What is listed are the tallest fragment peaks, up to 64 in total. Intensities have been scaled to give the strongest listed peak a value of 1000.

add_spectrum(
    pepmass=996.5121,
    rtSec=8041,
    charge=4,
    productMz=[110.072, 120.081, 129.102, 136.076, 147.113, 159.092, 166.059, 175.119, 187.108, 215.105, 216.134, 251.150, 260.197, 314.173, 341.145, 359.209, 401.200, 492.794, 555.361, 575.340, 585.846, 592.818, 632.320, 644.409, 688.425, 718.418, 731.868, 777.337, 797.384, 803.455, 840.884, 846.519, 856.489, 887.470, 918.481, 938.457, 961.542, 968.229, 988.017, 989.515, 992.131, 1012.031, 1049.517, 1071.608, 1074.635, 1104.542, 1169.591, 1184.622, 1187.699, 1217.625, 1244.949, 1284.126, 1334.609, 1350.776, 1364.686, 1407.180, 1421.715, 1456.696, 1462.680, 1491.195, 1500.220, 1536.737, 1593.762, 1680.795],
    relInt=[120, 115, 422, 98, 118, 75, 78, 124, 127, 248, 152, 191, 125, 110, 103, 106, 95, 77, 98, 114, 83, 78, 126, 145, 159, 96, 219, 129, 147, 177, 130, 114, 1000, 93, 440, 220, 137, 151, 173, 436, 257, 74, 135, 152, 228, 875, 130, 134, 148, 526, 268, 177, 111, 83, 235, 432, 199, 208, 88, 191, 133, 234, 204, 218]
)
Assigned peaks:
175.119,y1 +R
644.409,y6
856.489,y8 +PD
492.794,y9++ +K
1071.608,y10 +S
585.846,y11++ +V
1012.031,y18++
251.150,b2 +LH
632.320,b10++
731.868,b12++ +AQ
1049.517,b17++
1407.180,b23++
938.457,b23+++
1456.696,b24++ +V
1500.220,b25++ +S
1217.625,b20-H2O++
401.200,internal-DLTA
110.072,Imm-H
Putative peptide: LHDEEIRELQAQLQEQHIQIDMDVSKPDLTAALR (highly likely)
Molecular formula: C170H280N50O58S
Calculated mass: 3982.0218 Da
Error: -0.6 ppm
Explained intensity: 33%
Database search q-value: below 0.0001
Precursor neutral mass: 3982.019 Da
Residues the ladder does not order: L1-H2, D3-Q10, A11-Q12, L13-Q16, I18-D23, P27-D28, L29-L33

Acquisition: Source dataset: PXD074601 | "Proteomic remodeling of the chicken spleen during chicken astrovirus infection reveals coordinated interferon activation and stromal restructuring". The sample was taken from Gallus gallus. Conditions of this sample: strain: specific-pathogen-free White Leghorn; material: spleen; time: 4 days post-infection. enzyme=trypsin. What were the spectra measured on? Q Exactive.